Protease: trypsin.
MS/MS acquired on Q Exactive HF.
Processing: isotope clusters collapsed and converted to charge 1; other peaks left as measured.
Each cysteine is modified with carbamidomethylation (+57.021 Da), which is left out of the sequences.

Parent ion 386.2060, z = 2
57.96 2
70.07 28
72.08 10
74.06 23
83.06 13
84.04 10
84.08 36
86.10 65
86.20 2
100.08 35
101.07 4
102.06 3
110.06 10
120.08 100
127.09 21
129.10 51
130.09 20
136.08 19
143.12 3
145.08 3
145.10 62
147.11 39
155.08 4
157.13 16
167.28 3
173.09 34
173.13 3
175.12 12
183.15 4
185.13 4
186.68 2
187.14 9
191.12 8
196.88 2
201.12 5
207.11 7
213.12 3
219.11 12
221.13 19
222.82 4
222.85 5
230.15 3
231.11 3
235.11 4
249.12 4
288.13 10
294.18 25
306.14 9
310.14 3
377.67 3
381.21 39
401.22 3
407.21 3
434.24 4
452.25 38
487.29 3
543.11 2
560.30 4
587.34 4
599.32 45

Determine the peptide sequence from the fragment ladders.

Since the precursor at m/z 386.2060 has charge 2+, its neutral mass is 770.397 Da.

Reading from the C-terminal end, the y series starts at water plus a proton (19.018):
y1 147.11: +128.09 = K
y2 294.18: +147.07 = F
y3 381.21: +87.03 = S
y4 452.25: +71.04 = A
y5 599.32: +147.07 = F
From: last y ion; to: whole peptide (MH+); difference: 172.08 = possibly A + T (order not shown)

Partial sequence: (172.08 Da)FASFK.

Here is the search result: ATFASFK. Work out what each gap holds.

AT accounts for the 172.08 gap (calc. 172.085).
Its calculated mass is 770.396 Da, and the precursor gives 770.397.

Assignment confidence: very strong, 99%
Annotation: immonium T = 74.06; immonium K-NH3 = 84.08; immonium F = 120.08; y1-H2O = 129.10; y1-NH3 = 130.09; a2 = 145.10; y1 = 147.11; b2-H2O = 155.08; b2 = 173.09; internal FA-CO = 191.12; internal SF-CO = 207.11; internal FA = 219.11; internal TF-CO = 221.13; internal TF-H2O = 231.11; internal SF = 235.11; internal TF = 249.12; internal FAS-H2O = 288.13; y2 = 294.18; internal FAS = 306.14; y3 = 381.21; y4-H2O = 434.24; y4 = 452.25; y5 = 599.32